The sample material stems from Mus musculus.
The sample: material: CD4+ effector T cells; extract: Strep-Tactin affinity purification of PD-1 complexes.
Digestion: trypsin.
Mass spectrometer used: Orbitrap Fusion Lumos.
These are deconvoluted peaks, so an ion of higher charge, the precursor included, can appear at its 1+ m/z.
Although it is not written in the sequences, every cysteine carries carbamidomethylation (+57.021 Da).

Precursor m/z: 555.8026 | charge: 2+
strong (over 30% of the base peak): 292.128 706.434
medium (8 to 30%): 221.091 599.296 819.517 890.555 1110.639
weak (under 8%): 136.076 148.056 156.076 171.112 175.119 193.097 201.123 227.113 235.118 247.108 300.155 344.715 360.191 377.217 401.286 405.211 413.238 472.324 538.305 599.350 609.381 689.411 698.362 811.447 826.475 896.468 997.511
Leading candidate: IGELVGMLAAH, probability 90%
Intensity explained: 12%
Cleavages seen: 7 of 10
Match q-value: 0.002
Protein match: Unconventional myosin-Ig (Myo1g, Q5SUA5)
Precursor neutral mass: 1109.591 Da
Stretches of unproven order: G6-A9
Annotated peaks: 156.076 -> y1, 171.112 -> b2, 227.113 -> y2, 300.155 -> b3, 413.238 -> b4, 599.296 -> y6, 698.362 -> y7, 811.447 -> y8, 997.511 -> y10